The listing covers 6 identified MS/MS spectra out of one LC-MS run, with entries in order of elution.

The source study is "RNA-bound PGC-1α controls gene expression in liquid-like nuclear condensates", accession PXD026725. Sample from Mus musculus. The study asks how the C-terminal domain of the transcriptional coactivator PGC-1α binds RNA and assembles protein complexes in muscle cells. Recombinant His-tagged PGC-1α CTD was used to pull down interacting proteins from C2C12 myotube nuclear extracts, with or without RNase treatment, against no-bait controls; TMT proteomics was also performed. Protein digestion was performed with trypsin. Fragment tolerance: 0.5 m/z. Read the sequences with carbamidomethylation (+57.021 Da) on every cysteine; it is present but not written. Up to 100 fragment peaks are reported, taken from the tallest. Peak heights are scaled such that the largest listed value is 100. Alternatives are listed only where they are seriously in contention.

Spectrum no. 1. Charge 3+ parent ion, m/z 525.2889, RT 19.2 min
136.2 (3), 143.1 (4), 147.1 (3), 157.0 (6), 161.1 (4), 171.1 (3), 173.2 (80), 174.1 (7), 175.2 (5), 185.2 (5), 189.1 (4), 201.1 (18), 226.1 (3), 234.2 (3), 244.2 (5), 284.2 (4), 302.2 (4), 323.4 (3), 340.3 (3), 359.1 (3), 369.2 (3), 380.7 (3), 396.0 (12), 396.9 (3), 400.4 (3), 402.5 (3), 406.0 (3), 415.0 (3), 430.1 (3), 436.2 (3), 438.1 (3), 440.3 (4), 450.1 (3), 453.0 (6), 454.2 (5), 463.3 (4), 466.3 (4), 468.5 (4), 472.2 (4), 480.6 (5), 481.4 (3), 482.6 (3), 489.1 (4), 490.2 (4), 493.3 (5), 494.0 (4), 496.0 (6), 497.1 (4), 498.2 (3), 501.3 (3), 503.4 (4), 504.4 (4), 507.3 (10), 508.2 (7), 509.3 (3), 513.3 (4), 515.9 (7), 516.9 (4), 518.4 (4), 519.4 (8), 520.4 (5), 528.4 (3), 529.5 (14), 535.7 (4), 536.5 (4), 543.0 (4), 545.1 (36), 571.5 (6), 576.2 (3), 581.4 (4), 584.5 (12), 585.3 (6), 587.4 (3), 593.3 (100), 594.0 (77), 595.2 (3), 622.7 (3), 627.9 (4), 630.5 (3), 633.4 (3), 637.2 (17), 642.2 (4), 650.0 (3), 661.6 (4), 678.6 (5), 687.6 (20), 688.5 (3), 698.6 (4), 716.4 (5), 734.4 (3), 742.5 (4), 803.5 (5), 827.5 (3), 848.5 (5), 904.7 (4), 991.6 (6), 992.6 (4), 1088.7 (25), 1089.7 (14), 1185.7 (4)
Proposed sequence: SITSPPSTSSTKRPK
Est. probability: 0.99
Modified residues: none; Precursor error: -1.4 ppm; Cleavages seen: 12 of 14; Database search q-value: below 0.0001; Organism: Mus musculus; Precursor neutral mass: 1572.845 Da; Order not shown by the fragments: S1-I2, S10-T11
Assignments:
- 147.1: y1
- 173.2: a2
- 201.1: b2
- 244.2: y2
- 302.2: b3
- 396.0: y11 3+
- 400.4: y3
- 519.4: parent-H2O 3+
- 528.4: y4
- 545.1: y10 2+
- 584.5: y11-H2O 2+
- 593.3: y11 2+
- 637.2: y12 2+
- 687.6: y13 2+
- 716.4: y6
- 803.5: y7
- 904.7: y8
- 991.6: y9
- 992.6: y9 13C
- 1088.7: y10
- 1089.7: y10 13C
- 1185.7: y11

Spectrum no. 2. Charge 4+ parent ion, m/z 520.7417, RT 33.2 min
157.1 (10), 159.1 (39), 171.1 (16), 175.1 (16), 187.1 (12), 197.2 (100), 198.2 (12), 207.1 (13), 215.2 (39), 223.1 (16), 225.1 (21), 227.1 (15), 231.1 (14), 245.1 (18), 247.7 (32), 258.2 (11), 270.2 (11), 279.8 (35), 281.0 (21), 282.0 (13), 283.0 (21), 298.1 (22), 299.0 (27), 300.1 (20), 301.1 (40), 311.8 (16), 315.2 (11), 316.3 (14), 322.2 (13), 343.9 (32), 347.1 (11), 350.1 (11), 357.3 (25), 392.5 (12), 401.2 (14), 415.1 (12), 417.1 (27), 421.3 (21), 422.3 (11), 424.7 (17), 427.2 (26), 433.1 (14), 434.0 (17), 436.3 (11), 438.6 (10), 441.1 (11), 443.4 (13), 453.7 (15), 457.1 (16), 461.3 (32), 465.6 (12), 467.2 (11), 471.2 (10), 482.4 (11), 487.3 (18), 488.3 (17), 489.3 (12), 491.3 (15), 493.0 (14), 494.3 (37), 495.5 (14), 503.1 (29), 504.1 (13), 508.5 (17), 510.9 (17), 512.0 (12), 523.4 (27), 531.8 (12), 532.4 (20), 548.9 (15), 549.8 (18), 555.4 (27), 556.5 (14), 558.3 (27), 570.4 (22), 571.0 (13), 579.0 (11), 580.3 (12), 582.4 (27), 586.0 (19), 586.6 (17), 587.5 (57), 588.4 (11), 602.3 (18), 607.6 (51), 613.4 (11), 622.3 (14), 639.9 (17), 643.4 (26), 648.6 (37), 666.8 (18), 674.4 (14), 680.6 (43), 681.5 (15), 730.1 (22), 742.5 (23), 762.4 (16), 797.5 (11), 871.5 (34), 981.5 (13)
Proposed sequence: ELEDAYWKDEDKHVM[Oxidation]R
Est. probability: 0.99
Modified residues: oxidation on M15; Precursor error: +0.5 ppm; Cleavages seen: 7 of 15; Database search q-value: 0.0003; Organism: Mus musculus; Precursor neutral mass: 2078.938 Da; Order not shown by the fragments: E1-D4, A5-Y6, D9-H13
Assignments:
- 159.1: Imm-W
- 175.1: y1
- 215.2: a2
- 279.8: y4 2+ or b5 2+
- 322.2: y2
- 421.3: y3
- 487.3: b4
- 523.4: y8 2+
- 558.3: y4 or b5
- 587.5: y9 2+
- 680.6: y10 2+
- 797.5: y12 2+

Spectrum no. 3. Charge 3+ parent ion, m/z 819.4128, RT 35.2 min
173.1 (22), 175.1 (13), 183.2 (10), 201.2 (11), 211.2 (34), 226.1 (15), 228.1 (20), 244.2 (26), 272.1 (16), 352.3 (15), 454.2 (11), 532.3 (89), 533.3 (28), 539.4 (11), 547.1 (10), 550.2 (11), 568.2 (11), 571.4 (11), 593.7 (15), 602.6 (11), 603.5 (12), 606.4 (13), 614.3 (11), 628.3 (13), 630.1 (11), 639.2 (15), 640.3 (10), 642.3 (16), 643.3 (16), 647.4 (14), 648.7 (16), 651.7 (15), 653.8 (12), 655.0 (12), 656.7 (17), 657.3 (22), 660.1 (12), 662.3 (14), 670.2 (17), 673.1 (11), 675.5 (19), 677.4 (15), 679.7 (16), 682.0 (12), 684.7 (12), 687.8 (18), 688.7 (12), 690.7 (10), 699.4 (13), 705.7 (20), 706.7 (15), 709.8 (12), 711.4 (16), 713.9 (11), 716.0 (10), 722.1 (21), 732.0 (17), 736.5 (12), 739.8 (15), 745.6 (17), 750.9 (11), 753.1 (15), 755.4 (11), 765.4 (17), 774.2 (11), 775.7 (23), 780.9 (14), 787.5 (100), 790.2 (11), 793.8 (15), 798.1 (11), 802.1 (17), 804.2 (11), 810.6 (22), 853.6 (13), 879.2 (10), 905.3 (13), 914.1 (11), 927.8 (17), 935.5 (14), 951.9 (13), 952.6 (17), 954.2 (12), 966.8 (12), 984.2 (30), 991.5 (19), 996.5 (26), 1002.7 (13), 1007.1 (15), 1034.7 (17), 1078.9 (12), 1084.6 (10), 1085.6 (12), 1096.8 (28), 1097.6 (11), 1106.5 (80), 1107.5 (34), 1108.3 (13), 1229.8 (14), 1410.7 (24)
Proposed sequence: VTSTTNM[Oxidation]AYNKAPRPFGSVSSPK
Est. probability: 0.90
Modified residues: oxidation on M7; Precursor error: +0.0 ppm; Cleavages seen: 8 of 22; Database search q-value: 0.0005; Organism: Mus musculus; Precursor neutral mass: 2455.217 Da; Order not shown by the fragments: V1-T2, S3-T4, N6-M7, A8-Y9, N10-K11, A12-R14, P15-S21, P22-K23
Assignments:
- 173.1: a2
- 183.2: b2-H2O
- 201.2: b2
- 226.1: y2-H2O
- 244.2: y2
- 614.3: b11 2+
- 643.3: y7-H2O
- 736.5: y14 2+
- 853.6: y16 2+
- 905.3: y9
- 984.2: y18 2+
- 1034.7: y19 2+
- 1106.5: b21 2+
- 1229.8: y12

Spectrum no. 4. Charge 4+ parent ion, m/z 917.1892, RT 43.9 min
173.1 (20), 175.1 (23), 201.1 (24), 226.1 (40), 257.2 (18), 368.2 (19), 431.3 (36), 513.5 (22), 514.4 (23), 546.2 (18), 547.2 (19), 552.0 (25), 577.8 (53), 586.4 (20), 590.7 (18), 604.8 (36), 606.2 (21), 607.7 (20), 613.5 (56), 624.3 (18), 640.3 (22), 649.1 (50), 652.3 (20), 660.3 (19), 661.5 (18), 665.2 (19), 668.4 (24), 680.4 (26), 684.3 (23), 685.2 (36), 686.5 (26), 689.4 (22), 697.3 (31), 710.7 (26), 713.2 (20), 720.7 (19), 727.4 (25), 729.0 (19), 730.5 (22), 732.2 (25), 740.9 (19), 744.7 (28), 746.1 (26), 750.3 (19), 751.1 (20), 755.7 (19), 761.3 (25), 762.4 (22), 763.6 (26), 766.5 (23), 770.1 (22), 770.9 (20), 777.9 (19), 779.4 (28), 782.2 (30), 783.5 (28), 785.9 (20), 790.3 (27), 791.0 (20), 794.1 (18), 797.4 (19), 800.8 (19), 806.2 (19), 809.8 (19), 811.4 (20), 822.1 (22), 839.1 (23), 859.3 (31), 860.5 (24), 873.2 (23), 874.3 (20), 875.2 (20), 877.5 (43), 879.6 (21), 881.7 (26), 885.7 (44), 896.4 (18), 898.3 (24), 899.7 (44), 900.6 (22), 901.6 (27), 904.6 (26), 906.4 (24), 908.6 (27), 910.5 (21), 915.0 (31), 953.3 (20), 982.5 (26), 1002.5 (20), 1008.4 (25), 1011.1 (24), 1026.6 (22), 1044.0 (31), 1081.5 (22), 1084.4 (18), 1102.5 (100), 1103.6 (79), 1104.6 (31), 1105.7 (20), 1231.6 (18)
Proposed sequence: QEQQQQQQQAAAVAAASAPQAQSSQPQSMLDQQR
Est. probability: 0.90
Modified residues: none; Precursor error: +0.8 ppm; Cleavages seen: 10 of 33; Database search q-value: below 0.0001; Organism: Mus musculus; Precursor neutral mass: 3664.728 Da; Order not shown by the fragments: Q1-Q4, Q9-A18, P19-Q25, P26-Q27, M29-L30
Assignments:
- 175.1: y1
- 368.2: b3-H2O
- 431.3: y3
- 514.4: b4
- 546.2: y4
- 624.3: b5-H2O
- 790.3: y6
- 877.5: y7
- 898.3: b7
- 915.0: y16 2+
- 1026.6: b8
- 1102.5: y9
- 1103.6: y9 13C

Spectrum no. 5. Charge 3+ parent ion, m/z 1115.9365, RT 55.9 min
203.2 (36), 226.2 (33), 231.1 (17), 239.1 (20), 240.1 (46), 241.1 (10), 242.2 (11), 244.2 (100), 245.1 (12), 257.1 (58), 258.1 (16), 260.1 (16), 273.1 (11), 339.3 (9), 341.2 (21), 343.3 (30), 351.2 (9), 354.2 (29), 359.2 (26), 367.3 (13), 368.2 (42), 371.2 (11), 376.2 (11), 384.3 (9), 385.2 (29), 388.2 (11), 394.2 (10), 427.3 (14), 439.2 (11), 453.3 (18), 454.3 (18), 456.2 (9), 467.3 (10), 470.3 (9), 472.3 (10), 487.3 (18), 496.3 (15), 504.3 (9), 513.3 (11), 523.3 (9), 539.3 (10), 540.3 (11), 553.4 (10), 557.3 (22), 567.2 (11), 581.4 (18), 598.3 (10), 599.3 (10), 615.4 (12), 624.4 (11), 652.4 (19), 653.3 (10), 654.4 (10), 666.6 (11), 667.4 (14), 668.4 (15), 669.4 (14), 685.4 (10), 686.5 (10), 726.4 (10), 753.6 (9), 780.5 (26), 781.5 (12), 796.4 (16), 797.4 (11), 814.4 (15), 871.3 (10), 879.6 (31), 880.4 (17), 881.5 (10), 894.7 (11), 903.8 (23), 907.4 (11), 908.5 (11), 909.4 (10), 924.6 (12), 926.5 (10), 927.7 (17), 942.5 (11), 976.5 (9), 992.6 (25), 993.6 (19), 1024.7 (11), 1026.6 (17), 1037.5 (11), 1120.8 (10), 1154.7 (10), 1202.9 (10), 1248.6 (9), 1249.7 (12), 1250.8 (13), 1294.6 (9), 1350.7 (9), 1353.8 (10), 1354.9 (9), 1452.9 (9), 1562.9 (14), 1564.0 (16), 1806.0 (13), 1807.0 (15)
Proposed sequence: VMQQQQQATQQQLPQKVQAQVIQETIVPK
Est. probability: 0.99
Modified residues: none; Precursor error: +0.1 ppm; Cleavages seen: 17 of 28; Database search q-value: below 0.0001; Precursor neutral mass: 3344.788 Da; Order not shown by the fragments: V1-M2, Q6-A8, T9-L13, P14-K16, Q18-A19, P28-K29
Assignments:
- 203.2: a2
- 226.2: y2-H2O
- 231.1: b2
- 244.2: y2
- 341.2: b3-H2O
- 343.3: y3
- 359.2: b3
- 456.2: y4
- 470.3: b4-NH3
- 487.3: b4
- 540.3: y5-NH3
- 557.3: y5
- 598.3: b5-NH3
- 615.4: b5
- 668.4: y6-H2O
- 686.5: y6
- 726.4: b6-NH3
- 814.4: y7
- 903.8: y16 2+
- 927.7: y8
- 942.5: b8
- 1026.6: y9
- 1154.7: y10
- 1202.9: y21 2+
- 1353.8: y12
- 1354.9: y12 13C
- 1452.9: y13
- 1564.0: y14-NH3
- 1806.0: y16
- 1807.0: y16 13C

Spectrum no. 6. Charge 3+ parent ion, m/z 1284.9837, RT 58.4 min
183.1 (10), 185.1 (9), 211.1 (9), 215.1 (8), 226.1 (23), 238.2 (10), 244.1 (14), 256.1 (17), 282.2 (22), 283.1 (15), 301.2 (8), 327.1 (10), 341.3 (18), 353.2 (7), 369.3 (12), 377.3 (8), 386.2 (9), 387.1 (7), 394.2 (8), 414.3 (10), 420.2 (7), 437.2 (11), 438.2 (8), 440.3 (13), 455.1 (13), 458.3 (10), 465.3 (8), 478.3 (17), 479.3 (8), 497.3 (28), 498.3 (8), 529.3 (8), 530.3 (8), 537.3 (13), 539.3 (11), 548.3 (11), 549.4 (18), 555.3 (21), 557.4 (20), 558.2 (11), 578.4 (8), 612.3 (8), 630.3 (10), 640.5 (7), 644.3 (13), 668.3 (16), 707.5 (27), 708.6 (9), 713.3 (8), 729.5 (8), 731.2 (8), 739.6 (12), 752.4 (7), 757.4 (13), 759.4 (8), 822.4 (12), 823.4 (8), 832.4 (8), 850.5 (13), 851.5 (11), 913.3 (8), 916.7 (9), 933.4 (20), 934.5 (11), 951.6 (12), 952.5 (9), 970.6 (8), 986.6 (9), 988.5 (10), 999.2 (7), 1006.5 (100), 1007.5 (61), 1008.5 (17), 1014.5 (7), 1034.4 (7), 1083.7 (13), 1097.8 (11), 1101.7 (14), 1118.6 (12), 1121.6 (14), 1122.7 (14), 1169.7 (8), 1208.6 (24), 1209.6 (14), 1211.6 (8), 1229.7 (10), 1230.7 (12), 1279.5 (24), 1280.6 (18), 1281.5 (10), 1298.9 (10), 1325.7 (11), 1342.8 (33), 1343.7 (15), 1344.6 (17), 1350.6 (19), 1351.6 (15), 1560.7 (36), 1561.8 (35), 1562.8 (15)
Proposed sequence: TLDKVSLGDTAQIPSALQGPQATPLAASDPSDSAATTEK
Est. probability: 0.99
Modified residues: none; Precursor error: +0.4 ppm; Cleavages seen: 20 of 38; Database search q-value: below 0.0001; Organism: Mus musculus; Precursor neutral mass: 3851.929 Da; Order not shown by the fragments: T1-L2, D3-K4, G8-D9, T10-A11, P14-T23, P24-L25, P30-S31, S33-A34, T37-K39
Assignments:
- 215.1: b2
- 377.3: y3
- 440.3: b4-H2O
- 458.3: b4
- 465.3: b9 2+
- 478.3: y4
- 539.3: b5-H2O
- 549.4: y5
- 557.4: b5
- 640.5: y13 2+
- 644.3: b6
- 707.5: y7
- 708.6: y7 13C
- 729.5: a7
- 757.4: b7
- 822.4: y8
- 970.6: y20-H2O 2+
- 999.2: y21-H2O 2+
- 1006.5: y10
- 1007.5: y10 13C
- 1101.7: b11
- 1121.6: y11
- 1208.6: y12
- 1209.6: y12 13C
- 1229.7: b12
- 1279.5: y13
- 1280.6: y13 13C
- 1325.7: b13-NH3
- 1342.8: b13
- 1343.7: b13 13C
- 1350.6: y14
- 1351.6: y14 13C
- 1560.7: y16
- 1561.8: y16 13C